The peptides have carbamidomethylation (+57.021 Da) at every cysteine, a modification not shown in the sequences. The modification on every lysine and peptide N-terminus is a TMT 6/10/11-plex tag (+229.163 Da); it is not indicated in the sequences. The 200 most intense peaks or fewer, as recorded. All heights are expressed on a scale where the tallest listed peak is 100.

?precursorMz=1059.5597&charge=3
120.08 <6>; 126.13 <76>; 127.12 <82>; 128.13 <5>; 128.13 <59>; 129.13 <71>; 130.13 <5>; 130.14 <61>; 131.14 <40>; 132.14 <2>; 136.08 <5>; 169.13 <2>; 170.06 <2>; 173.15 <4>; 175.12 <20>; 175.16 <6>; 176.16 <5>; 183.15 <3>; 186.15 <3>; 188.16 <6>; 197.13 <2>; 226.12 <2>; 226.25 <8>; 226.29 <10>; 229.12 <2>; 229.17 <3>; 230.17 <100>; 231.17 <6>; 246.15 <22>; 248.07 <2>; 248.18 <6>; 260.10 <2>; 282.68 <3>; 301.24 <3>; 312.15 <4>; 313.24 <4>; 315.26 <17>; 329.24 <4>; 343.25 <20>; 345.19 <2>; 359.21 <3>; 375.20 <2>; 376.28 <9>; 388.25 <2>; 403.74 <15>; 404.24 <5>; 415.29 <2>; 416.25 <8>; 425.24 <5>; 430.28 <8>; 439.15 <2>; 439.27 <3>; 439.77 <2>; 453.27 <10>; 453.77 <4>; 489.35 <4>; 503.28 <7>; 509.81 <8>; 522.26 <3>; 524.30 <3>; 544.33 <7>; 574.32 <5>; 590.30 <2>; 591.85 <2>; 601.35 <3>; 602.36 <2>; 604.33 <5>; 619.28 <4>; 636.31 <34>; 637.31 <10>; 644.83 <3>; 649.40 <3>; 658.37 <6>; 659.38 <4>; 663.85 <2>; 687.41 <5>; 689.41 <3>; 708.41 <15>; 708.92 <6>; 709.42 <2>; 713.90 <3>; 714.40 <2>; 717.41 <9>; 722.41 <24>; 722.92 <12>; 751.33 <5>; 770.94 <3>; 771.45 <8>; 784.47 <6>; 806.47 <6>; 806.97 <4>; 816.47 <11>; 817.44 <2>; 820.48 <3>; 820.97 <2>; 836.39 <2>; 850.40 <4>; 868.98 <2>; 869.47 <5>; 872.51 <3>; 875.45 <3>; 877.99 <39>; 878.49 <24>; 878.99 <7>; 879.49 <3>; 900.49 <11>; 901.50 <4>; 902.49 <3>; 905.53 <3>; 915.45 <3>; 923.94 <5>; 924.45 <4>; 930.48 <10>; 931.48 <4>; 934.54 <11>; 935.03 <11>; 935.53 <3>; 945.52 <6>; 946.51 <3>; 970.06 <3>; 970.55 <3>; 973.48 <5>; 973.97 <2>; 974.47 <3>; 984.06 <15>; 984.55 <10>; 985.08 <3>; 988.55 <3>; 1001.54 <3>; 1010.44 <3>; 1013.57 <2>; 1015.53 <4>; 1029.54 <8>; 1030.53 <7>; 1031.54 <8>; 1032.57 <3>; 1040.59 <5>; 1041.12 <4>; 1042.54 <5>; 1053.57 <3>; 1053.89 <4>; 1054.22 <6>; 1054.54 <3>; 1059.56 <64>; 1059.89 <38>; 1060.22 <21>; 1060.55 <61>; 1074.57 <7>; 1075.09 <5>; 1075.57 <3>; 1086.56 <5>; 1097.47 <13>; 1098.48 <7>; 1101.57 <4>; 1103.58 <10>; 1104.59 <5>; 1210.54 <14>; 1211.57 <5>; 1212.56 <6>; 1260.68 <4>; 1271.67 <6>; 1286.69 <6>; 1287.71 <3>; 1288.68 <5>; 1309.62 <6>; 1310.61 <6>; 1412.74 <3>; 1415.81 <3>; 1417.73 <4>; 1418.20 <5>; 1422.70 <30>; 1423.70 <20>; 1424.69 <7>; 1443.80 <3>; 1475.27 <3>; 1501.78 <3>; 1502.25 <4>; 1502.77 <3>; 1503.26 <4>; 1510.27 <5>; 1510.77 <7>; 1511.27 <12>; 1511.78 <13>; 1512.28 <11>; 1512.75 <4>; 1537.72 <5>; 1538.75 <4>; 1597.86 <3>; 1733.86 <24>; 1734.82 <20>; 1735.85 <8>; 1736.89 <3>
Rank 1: ISNGGLEEGKPVDLVLSCVDNFEAR
Conf.: 99%
Mods: only the fixed ones | Monoisotopic mass: 3175.6589 Da | Precursor error: -0.5 ppm | Share of listed intensity explained: 70% | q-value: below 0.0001 | Source protein: Ubiquitin-like modifier-activating enzyme 5 (UBA5, Q9GZZ9) | Residues: 164-188 | Measured neutral mass: 3175.657 Da
Fragment matches: 120.08 [Imm-F]; 126.13 [tag reporter]; 127.12 [tag reporter]; 128.13 [tag reporter]; 128.13 [tag reporter]; 129.13 [tag reporter]; 130.13 [tag reporter]; 130.14 [tag reporter]; 131.14 [tag reporter]; 132.14 [tag reporter isotope]; 169.13 [int. PV-CO]; 175.12 [y1+]; 197.13 [int. PV]; 230.17 [whole tag]; 231.17 [whole tag isotope]; 246.15 [y2+]; 248.07 [int. SC]; 260.10 [int. CV]; 312.15 [int. PVD]; 315.26 [a1+]; 343.25 [b1+]; 375.20 [y3+]; 415.29 [int. GK]; 425.24 [int. PVDL]; 430.28 [b2+]; 522.26 [y4+]; 544.33 [b3+]; 601.35 [b4+]; 602.36 [b4+ isotope]; 619.28 [y5-NH3+]; 636.31 [y5+]; 637.31 [y5+ isotope]; 658.37 [b5+]; 713.90 [b10-NH3++]; 714.40 [b10-NH3++ isotope]; 722.41 [b10++]; 722.92 [b10++ isotope]; 751.33 [y6+]; 770.94 [b11++]; 771.45 [b6+]; 820.48 [b12++]; 850.40 [y7+]; 868.98 [b13-H2O++]; 869.47 [b13-NH3++]; 877.99 [b13++]; 878.49 [b13++ isotope]; 878.99 [b13++ 2nd isotope]; 879.49 [b13++ 3rd isotope]; 900.49 [b7+]; 901.50 [b7+ isotope]; 934.54 [b14++]; 935.03 [b14++ isotope]; 935.53 [b14++ 2nd isotope]; 984.06 [b15++]; 1001.54 [a8+]; 1010.44 [y8+]; 1029.54 [b8+]; 1030.53 [b8+ isotope]; 1031.54 [b8+ 2nd isotope]; 1040.59 [b16++]; 1053.57 [parent-H2O+++]; 1053.89 [parent-NH3+++]; 1054.22 [parent-NH3+++ isotope]; 1059.56 [parent+++]; 1059.89 [parent+++ isotope]; 1060.22 [parent+++ 2nd isotope]; 1060.55 [parent+++ 3rd isotope]; 1074.57 [y17++]; 1086.56 [b9+]; 1097.47 [y9+]; 1098.48 [y9+ isotope]; 1210.54 [y10+]; 1288.68 [y21++]; 1309.62 [y11+]; 1417.73 [y24++]; 1422.70 [y12+]; 1423.70 [y12+ isotope]; 1424.69 [y12+ 2nd isotope]; 1443.80 [b10+]; 1501.78 [b24++]; 1537.72 [y13+]; 1733.86 [y15+]

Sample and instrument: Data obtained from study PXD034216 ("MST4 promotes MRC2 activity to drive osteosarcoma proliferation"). Biological source: Homo sapiens. Conditions of this sample: strain: SaOS-2; material: osteosarcoma cells; tmt mix: MST4 overexpression and empty vector control, three replicates each. Protein digestion was performed with trypsin. The mass spectrometer used was Orbitrap Fusion, with HCD as the fragmentation method.